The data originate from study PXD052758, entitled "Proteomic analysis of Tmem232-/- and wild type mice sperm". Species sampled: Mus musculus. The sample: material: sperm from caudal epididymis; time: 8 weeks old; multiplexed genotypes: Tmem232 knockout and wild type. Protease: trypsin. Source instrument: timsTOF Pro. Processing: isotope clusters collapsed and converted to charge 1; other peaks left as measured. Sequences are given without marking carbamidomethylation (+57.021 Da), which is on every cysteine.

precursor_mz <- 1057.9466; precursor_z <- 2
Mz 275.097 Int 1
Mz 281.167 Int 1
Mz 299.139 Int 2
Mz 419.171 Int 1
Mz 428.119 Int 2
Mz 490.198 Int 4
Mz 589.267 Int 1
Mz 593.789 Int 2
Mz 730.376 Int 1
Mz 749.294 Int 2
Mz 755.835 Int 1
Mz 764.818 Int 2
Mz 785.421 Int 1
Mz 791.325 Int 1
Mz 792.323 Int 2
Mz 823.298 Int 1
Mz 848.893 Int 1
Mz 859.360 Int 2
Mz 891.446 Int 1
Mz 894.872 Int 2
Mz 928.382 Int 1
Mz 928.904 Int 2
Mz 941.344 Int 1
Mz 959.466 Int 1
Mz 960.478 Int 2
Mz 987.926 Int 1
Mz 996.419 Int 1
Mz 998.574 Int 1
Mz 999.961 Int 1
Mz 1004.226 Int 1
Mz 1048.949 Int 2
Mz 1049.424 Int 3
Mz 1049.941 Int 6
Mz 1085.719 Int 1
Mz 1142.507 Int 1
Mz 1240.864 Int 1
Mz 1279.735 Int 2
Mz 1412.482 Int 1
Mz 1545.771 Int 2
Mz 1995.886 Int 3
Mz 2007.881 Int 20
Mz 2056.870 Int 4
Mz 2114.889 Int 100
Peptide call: YYYVCHYCP(ox)VGNYQGR
How sure: 35%
Neutral mass: 2113.879 Da
Labelled peaks: y14^2+ (894.872), b3 (490.198), b4 (589.267), b5 (749.294), b7 (1049.424), a2 (299.139), parent-18^2+ (1048.949), parent (2114.889)